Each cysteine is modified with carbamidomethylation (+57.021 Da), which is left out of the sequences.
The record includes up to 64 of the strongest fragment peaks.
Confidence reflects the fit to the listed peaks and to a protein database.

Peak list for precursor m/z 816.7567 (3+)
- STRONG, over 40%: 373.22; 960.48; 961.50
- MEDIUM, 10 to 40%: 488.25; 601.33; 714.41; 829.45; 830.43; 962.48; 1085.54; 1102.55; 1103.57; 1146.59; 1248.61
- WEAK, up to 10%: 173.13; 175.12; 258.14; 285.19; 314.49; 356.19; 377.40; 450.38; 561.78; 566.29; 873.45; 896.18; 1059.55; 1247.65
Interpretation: QPHPQSLTVGGVTSVMDILDPTR
P(correct): 99%
PTMs: none
Mass error: +0.2 ppm
Explained intensity: 72%
Bond coverage: 11 of 22
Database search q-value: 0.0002
Observed mass: 2447.248 Da
Order taken from the database: Q1-G11, P21-T22
Marked peaks: 175.12 (y1), 258.14 (internal TVG), 356.19 (y3-NH3), 373.22 (y3), 488.25 (y4), 601.33 (y5), 714.41 (y6), 829.45 (y7), 960.48 (y8), 1059.55 (y9), 1085.54 (b11-NH3), 1102.55 (b11), 1103.57 (y21-NH3^2), 1146.59 (y10), 1247.65 (y11)

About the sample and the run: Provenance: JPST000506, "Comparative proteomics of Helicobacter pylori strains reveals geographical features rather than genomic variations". Sample details: organism: Helicobacter pylori. For digestion, trypsin was used.